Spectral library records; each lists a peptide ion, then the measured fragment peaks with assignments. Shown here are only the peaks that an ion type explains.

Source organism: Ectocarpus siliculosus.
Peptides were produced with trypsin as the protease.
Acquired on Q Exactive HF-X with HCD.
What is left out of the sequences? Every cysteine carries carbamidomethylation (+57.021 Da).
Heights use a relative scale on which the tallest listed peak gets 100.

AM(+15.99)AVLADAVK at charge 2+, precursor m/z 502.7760
BEGIN PEAKS
72.082 = 26 [imm(V)]
84.082 = 12 [imm(K-NH3)]
86.097 = 45 [imm(L/I)]
129.103 = 28 [y1-H2O]
130.087 = 15 [y1-NH3]
147.113 = 36 [y1]
155.082 = 39 [b2-CH4SO]
185.129 = 19 [internal LA]
187.072 = 23 [internal AD]
219.080 = 84 [b2]
246.182 = 14 [y2]
258.108 = 15 [internal ADA]
290.117 = 54 [b3]
300.157 = 11 [internal LAD]
317.219 = 22 [y3]
357.178 = 10 [internal ADAV]
371.192 = 28 [internal LADA]
432.243 = 15 [y4]
470.778 = 31 [precursor-CH4SO 2+]
616.367 = 59 [y6]
715.434 = 39 [y7]
786.473 = 100 [y8]
END PEAKS
Probability: 0.99

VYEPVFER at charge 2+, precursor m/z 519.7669
BEGIN PEAKS
72.082 = 53 [imm(V)]
84.045 = 15 [imm(E-H2O)]
102.055 = 23 [imm(E)]
120.081 = 86 [imm(F)]
136.076 = 93 [imm(Y)]
175.119 = 46 [y1]
197.129 = 9 [internal PV]
235.144 = 100 [a2]
263.139 = 43 [b2]
293.113 = 11 [internal YE]
304.162 = 8 [y2]
324.180 = 15 [y5 2+]
451.230 = 28 [y3]
550.299 = 17 [y4]
647.351 = 67 [y5]
776.395 = 29 [y6]
END PEAKS
Probability: 0.99

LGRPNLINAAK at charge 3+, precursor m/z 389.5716
BEGIN PEAKS
84.081 = 15 [imm(K-NH3)]
86.097 = 100 [imm(L/I)]
129.102 = 27 [y1-H2O]
130.086 = 14 [y1-NH3]
143.118 = 34 [a2]
147.113 = 30 [y1]
158.092 = 5 [internal NA-CO]
171.112 = 10 [b2]
186.088 = 6 [internal NA]
218.150 = 11 [y2]
403.229 = 15 [y4]
516.312 = 7 [y5]
527.312 = 33 [y10 2+]
538.309 = 18 [b5]
623.399 = 10 [a6]
651.394 = 14 [b6]
END PEAKS
Probability: 0.99